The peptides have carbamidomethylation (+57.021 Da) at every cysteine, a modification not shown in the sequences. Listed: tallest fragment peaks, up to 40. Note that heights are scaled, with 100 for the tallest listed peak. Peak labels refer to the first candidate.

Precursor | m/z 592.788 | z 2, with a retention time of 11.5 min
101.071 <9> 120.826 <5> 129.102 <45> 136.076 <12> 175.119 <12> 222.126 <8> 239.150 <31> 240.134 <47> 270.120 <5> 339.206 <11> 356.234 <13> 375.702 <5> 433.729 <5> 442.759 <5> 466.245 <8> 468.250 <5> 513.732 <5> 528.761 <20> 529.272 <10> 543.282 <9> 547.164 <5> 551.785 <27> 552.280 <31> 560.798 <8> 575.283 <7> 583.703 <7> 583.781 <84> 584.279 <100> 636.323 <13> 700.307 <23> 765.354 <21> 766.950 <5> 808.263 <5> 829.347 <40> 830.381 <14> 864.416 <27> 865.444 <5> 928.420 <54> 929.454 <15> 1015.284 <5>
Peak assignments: 175.119 = y1 +R, 466.245 = y3 +YQ, 700.307 = y5 +M(+15.99)S, 829.347 = y6 +E, 928.420 = y7 +V, 528.761 = y8^2 +K, 356.234 = b3 +QKV, 765.354 = y6-CH4SO, 864.416 = y7-CH4SO, 239.150 = b2-H2O, 240.134 = b2-NH3, 339.206 = b3-NH3, 468.250 = b4-NH3, 101.071 = a1, 583.781 = p-H2O^2, 584.279 = p-NH3^2, 136.076 = imm(Y)
Peptide candidates:
1. QKVEM(+15.99)SYQR [secure, 99%]
Mods: oxidation on M5
Formula: C49H81N15O17S
Intensity explained: 68%
Residues whose order the peaks leave open: M5-S6, Y7-Q8

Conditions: Sample organism: Homo sapiens. The enzyme used for digestion was trypsin. How were the ions fragmented? By HCD.